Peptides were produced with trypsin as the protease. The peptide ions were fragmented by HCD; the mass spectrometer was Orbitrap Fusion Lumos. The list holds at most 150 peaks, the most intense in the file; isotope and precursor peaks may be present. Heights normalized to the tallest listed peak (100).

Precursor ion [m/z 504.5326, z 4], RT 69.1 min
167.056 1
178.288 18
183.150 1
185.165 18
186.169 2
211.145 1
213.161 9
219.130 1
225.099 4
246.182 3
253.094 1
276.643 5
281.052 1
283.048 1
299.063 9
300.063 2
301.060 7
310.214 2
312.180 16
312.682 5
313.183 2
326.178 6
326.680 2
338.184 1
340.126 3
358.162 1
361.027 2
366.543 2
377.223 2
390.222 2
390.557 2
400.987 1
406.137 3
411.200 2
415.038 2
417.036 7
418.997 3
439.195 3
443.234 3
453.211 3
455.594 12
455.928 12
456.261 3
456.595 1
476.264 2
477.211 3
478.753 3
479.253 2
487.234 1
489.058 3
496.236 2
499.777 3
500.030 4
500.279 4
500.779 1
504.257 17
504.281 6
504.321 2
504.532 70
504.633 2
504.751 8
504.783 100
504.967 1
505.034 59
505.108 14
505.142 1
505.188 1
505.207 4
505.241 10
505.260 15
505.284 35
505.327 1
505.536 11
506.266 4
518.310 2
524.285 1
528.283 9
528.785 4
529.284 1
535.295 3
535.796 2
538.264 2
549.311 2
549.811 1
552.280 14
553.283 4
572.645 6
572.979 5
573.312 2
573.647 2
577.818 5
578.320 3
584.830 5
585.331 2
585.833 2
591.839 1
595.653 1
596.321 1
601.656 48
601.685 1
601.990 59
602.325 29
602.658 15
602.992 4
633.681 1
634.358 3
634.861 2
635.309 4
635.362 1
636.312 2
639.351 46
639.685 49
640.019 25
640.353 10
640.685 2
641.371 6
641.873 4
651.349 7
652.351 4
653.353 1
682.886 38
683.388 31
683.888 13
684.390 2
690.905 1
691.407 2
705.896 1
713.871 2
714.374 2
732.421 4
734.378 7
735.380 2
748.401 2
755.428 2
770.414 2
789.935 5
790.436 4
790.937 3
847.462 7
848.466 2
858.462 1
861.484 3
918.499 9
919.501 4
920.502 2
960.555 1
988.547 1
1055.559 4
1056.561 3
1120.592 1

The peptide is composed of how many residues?
Residue count: 18.

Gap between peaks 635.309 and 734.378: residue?
The spacing of 99.069 matches valine (V), whose residue mass is 99.068.

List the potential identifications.
VLSHDVPLVHAIVEEMVK
Reliability: 0.99

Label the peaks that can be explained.
504.783 parent(4+) iso1; 504.532 parent(4+); 601.990 y16(3+) iso1; 505.034 parent(4+) iso2; 639.685 y17(3+) iso1; 601.656 y16(3+); 639.351 y17(3+); 682.886 y12(2+); 683.388 y12(2+) iso1; 602.325 y16(3+) iso2; 640.019 y17(3+) iso2; 185.165 a2; 602.658 y16(3+) iso3; 552.280 b5; 683.888 y12(2+) iso2; 455.594 y12(3+); 455.928 y12(3+) iso1; 640.353 y17(3+) iso3; 528.283 y9(2+); 918.499 y8; 213.161 b2; 651.349 b6; 734.378 y6; 847.462 y7; 572.645 y15(3+); 326.178 b6(2+); 641.371 b12(2+); 276.643 b5(2+); 584.830 b11(2+); 577.818 y10(2+); 572.979 y15(3+) iso1; 789.935 y14(2+); 732.421 y13(2+); 635.309 y5; 528.785 y9(2+) iso1; 919.501 y8 iso1; 641.873 b12(2+) iso1; 790.436 y14(2+) iso1; 1055.559 y9; 553.283 b5 iso1; 500.279 parent-17(4+); 652.351 b6 iso1; 225.099 SH internal; 500.030 parent-18(4+); 246.182 y2; 340.126 SHD internal; 456.261 y12(3+) iso2; 634.358 y11(2+); 453.211 LSHD internal; 439.195 SHDV internal; 790.937 y14(2+) iso2; 861.484 b8; 1056.561 y9 iso1; 578.320 y10(2+) iso1; 748.401 b7; 634.861 y11(2+) iso1; 549.311 b10(2+); 366.543 b10(3+); 573.312 y15(3+) iso2; 326.680 b6(2+) iso1; 573.647 y15(3+) iso3; 755.428 b14(2+); 377.223 y3; 585.331 b11(2+) iso1; 684.390 y12(2+) iso3; 848.466 y7 iso1; 735.380 y6 iso1; 636.312 y5 iso1; 186.169 a2 iso1; 310.214 VPL internal; 390.222 b11(3+); 920.502 y8 iso2; 390.557 b11(3+) iso1; 585.833 b11(2+) iso2; 518.310 PLVHA internal; 635.362 y11(2+) iso2; 211.145 PL internal; 529.284 y9(2+) iso2; 219.130 b4(2+); 253.094 HD internal; 358.162 VEE internal; 858.462 y15(2+); 524.285 a5; 653.353 b6 iso2; 960.555 b9; 456.595 y12(3+) iso3; 183.150 PL-28 internal; 549.811 b10(2+) iso1; 338.184 LSH internal; 690.905 b13(2+)

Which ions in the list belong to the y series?
y2, y3, y5, y6, y7, y8, y9, y10, y11, y12, y13, y14, y15, y16 and y17.